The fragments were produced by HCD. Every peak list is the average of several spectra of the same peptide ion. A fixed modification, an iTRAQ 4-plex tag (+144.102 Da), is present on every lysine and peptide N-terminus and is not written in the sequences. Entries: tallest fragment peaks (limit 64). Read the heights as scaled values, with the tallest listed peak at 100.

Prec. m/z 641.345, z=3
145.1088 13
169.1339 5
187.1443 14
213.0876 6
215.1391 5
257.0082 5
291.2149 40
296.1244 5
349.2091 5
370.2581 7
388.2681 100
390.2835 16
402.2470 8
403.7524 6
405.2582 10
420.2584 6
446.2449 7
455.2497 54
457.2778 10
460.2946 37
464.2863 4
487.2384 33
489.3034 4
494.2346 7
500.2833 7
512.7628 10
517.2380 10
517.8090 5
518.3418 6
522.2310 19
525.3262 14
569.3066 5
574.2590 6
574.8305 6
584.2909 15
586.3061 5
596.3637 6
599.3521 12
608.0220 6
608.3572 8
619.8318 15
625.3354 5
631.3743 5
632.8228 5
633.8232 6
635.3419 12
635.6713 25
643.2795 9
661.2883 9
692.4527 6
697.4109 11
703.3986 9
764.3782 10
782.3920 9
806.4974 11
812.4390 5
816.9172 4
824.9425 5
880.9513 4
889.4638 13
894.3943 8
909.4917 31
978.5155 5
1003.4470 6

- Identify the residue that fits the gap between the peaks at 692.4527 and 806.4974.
  Measured gap 114.0447 versus residue mass 114.0429: a match to asparagine (N).

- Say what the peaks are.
  291.2149  y1
460.2946  y5++
635.6713  p-NH3+++
145.1088  whole tag
635.3419  p-H2O+++
806.4974  y4
517.2380  b3
703.3986  y10++
661.2883  b5
643.2795  b5-H2O
402.2470  y2-H2O
403.7524  y4++
574.2590  b4
1003.4470  b8
420.2584  y2
574.8305  y7++
692.4527  y3
824.9425  y12++
517.8090  y6++
631.3743  y8++

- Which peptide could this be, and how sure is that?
  ENEGSINDINKEK
Posterior probability: 99%
Could also be: none